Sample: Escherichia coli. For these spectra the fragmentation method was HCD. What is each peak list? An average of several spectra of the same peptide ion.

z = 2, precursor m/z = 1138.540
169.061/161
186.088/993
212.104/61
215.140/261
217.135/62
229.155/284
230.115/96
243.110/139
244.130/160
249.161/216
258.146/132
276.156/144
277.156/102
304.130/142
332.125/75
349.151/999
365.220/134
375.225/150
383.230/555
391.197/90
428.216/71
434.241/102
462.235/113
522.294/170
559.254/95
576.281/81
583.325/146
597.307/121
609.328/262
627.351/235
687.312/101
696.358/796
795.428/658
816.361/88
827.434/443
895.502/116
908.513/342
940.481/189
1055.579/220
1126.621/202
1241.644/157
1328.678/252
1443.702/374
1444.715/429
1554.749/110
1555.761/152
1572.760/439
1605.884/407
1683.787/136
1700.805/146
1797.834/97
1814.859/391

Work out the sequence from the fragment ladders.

Neutral precursor mass: 2275.065 Da, from m/z 1138.540 at charge 2+.

y ladder, read from the C-terminal end, beginning with water plus a proton (19.018):
y2 276.156: +257.138 = maybe E + K, or R + T; order not shown
y3 375.225: +99.069 = V
y4 522.294: +147.069 = F
y5 609.328: +87.034 = S
y6 696.358: +87.030 = S
y7 795.428: +99.070 = V
y8 908.513: +113.085 = L/I
y9 1055.579: +147.066 = F
y10 1126.621: +71.042 = A
y11 1241.644: +115.023 = D
y12 1328.678: +87.034 = S
y13 1443.702: +115.024 = D
y14 1572.760: +129.058 = E
y15 1700.805: +128.045 = Q
y16 1814.859: +114.054 = N
Difference between MH+ and the last y ion: 461.21 = residues left unassigned

The b series is read from the N-terminus and starts from a proton (1.007):
b2 186.088: +185.081 = maybe A + N, or G + Q; order not shown
b3 349.151: +163.063 = Y
b4 462.235: +113.084 = L/I
b5 576.281: +114.046 = N

These steps get as far as (185.081 Da)YLNQEDSDAFLVSSFV(257.138 Da), leaving the gaps open. L = Leu or Ile.

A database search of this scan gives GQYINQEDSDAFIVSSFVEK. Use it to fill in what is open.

GQ accounts for the 185.081 gap (calc. 185.080).
EK accounts for the 257.138 gap (calc. 257.138).
The peptide's calculated mass is 2275.064 Da.

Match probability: 0.99
Peak identities:
349.151	b3
186.088	b2
696.358	y6
795.428	y7
1572.760	y14
1444.715	y13 13C
1814.859	y16
1443.702	y13
908.513	y8
609.328	y5
1328.678	y12
1055.579	y9
249.161	YI-CO internal
1126.621	y10
522.294	y4
169.061	b2-NH3
1241.644	y11
1555.761	y14-H2O 13C
375.225	y3
1700.805	y15
276.156	y2
243.110	NQ internal
1683.787	y15-NH3
258.146	y2-H2O
462.235	b4
1554.749	y14-H2O
434.241	a4
277.156	YI internal
687.312	b6-NH3
1797.834	y16-NH3
559.254	b5-NH3
391.197	YIN internal
816.361	b7-NH3
576.281	b5
332.125	b3-NH3